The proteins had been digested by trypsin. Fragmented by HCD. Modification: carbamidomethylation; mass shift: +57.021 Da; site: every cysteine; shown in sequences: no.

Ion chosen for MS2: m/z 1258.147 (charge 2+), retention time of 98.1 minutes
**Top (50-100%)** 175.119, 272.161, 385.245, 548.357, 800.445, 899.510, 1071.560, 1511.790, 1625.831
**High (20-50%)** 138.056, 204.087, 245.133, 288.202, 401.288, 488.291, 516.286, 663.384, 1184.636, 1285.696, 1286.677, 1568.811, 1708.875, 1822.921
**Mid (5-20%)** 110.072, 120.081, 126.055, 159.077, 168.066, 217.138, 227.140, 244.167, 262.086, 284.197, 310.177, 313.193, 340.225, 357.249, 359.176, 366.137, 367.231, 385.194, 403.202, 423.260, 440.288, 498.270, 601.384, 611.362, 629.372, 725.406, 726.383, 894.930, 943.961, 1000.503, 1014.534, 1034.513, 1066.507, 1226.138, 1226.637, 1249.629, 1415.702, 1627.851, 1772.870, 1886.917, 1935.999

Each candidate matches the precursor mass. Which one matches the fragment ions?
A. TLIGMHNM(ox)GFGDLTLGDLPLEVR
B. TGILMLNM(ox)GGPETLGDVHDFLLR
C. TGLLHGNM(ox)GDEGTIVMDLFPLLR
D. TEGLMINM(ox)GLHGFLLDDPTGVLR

Choice B, TGILMLNM(ox)GGPETLGDVHDFLLR.

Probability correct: 90%
Assigned peaks:
m/z 548.357: y4
m/z 899.510: y7
m/z 272.161: b3
m/z 1625.831: y15
m/z 1071.560: y9
m/z 385.245: b4
m/z 1511.790: y13
m/z 175.119: y1
m/z 800.445: y6
m/z 516.286: b5
m/z 1285.696: y11
m/z 1184.636: y10
m/z 663.384: y5
m/z 1568.811: y14
m/z 1822.921: y17-CH4SO
m/z 488.291: a5
m/z 1708.875: y16-CH4SO
m/z 288.202: y2
m/z 245.133: internal LM
m/z 401.288: y3
m/z 1014.534: y8
m/z 357.249: a4
m/z 1226.637: p-CH4SO++ iso1
m/z 1886.917: y17
m/z 726.383: b7-NH3
m/z 359.176: internal MLN
m/z 1935.999: y18-CH4SO
m/z 262.086: internal NM(ox)
m/z 284.197: internal GIL
m/z 629.372: b6
m/z 611.362: b6-H2O
m/z 217.138: internal LM-CO
m/z 1000.503: y18++
m/z 120.081: imm(F)
m/z 1772.870: y16
m/z 244.167: a3
m/z 1226.138: p-CH4SO++
m/z 725.406: b7-H2O
m/z 159.077: b2
m/z 367.231: b4-H2O
m/z 943.961: y17++
m/z 1249.629: p-NH3++
m/z 110.072: imm(H)